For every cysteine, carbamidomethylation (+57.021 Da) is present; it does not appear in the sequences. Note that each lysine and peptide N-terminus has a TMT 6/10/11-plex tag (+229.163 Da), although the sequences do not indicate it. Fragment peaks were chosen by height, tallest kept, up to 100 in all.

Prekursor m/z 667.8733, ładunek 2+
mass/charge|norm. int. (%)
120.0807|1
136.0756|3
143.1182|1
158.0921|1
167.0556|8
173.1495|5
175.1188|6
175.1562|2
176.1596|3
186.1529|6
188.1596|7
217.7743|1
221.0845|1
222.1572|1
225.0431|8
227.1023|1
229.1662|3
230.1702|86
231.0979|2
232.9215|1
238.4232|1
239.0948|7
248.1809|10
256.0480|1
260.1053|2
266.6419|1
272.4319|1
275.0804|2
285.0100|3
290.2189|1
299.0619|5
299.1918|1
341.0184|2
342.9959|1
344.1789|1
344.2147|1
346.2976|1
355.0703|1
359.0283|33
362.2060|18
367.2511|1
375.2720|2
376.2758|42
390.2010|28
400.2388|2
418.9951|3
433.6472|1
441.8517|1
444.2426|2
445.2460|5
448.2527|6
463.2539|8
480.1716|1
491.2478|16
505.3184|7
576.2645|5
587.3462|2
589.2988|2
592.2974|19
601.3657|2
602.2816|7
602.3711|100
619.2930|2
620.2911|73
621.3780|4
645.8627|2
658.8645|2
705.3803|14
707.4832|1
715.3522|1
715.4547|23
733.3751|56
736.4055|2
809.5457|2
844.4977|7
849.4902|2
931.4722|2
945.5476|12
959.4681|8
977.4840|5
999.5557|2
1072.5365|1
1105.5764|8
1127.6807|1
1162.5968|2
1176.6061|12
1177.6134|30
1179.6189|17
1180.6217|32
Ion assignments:
| m/z | ion |
|---|---|
| 227.1023 | internal-PE |
| 230.1702 | tag ion |
| 231.0979 | internal-TE |
| 344.1789 | internal-TEL |
| 362.2060 | a1 |
| 376.2758 | y1 |
| 390.2010 | b1 |
| 463.2539 | a2 |
| 491.2478 | b2 |
| 505.3184 | y2 |
| 592.2974 | a3 |
| 602.2816 | b3-H2O |
| 602.3711 | y3 |
| 620.2911 | b3 |
| 658.8645 | precursor-H2O²⁺ |
| 705.3803 | a4 |
| 715.4547 | y4 |
| 733.3751 | b4 |
| 844.4977 | y5 |
| 931.4722 | a6 |
| 945.5476 | y6 |
| 959.4681 | b6 |
Assignment: CTELPEK, 0.99
Modified residues: only the fixed ones; Chemical formula: C52[13C]8H101N11[15N]2O18S; Calculated monoisotopic mass: 1333.7317 Da; Precursor mass error: +0.2 ppm; Explained intensity: 64%; Cleavages seen: 6 of 6; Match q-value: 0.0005; Source protein: Polyunsaturated fatty acid 5-lipoxygenase (ALOX5, P09917); Residues: 249-255; Measured neutral mass: 1333.732 Da

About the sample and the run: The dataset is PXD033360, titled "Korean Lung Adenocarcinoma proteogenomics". This sample is of Homo sapiens origin. Proteins were proteolysed with trypsin. For these measurements the instrument was Q Exactive and fragmentation was done by HCD.